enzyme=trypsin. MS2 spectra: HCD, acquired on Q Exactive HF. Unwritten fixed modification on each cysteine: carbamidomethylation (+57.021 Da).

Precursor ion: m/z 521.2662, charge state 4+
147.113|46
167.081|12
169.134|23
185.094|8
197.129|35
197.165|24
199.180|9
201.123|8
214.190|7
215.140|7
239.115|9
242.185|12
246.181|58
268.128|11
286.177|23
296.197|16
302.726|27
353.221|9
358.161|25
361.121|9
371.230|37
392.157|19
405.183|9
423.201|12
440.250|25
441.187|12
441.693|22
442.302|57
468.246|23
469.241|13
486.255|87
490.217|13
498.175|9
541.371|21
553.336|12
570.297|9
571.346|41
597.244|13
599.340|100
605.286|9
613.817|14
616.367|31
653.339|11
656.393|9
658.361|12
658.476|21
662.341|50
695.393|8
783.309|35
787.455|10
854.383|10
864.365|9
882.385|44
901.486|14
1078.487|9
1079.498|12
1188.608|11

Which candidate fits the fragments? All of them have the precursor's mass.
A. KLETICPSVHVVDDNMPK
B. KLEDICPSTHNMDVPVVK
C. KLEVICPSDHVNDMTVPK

(B)

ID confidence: 0.99
Annotated peaks: 147.113 y1, 169.134 internal VP-CO, 197.129 internal VP, 214.190 a2, 239.115 internal TH, 242.185 b2, 246.181 y2, 296.197 internal VPV, 353.221 b3-H2O, 358.161 internal LED, 361.121 internal NMD, 371.230 b3, 423.201 internal PSTH, 442.302 y4, 468.246 b4-H2O, 486.255 b4, 498.175 internal HNMD, 541.371 y5, 570.297 y10++, 571.346 a5, 599.340 b5, 613.817 y11++, 653.339 y12-H2O++, 656.393 y6, 662.341 y12++, 901.486 y8